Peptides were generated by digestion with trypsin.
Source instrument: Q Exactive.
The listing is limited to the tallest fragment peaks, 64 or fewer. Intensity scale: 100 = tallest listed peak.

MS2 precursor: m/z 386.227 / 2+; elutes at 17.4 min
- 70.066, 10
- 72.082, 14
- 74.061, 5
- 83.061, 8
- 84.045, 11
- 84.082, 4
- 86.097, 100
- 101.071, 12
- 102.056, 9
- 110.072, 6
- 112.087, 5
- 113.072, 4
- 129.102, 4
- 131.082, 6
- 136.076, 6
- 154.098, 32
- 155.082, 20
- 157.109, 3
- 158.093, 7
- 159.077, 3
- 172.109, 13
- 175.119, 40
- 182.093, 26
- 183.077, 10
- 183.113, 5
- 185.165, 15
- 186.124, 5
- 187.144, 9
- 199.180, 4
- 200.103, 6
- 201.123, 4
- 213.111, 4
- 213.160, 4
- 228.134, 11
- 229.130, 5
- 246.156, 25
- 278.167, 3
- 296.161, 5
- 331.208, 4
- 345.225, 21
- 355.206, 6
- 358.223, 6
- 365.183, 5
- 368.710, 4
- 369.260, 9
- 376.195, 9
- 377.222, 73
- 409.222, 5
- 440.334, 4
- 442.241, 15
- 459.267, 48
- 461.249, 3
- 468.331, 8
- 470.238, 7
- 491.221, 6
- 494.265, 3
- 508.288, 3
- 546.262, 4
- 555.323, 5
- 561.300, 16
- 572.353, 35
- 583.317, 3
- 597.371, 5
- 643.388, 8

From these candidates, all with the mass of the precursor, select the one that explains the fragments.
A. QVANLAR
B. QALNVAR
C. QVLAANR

B.

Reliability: high
Fragment annotation: immonium V at 72.082 | immonium Q-NH3 at 84.045 | immonium L/I at 86.097 | a1+ at 101.071 | immonium R-NH3 at 112.087 | y1-H2O+ at 157.109 | y1-NH3+ at 158.093 | a2+ at 172.109 | y1+ at 175.119 | b2-H2O+ at 182.093 | b2-NH3+ at 183.077 | b2+ at 200.103 | int. LN at 228.134 | y2-NH3+ at 229.130 | y2+ at 246.156 | y5-NH3++ at 278.167 | b3-NH3+ at 296.161 | y3+ at 345.225 | p-H2O++ at 377.222 | b4-H2O+ at 409.222 | y4-NH3+ at 442.241 | y4+ at 459.267 | b5-H2O+ at 508.288 | y5-NH3+ at 555.323 | y5+ at 572.353 | y6+ at 643.388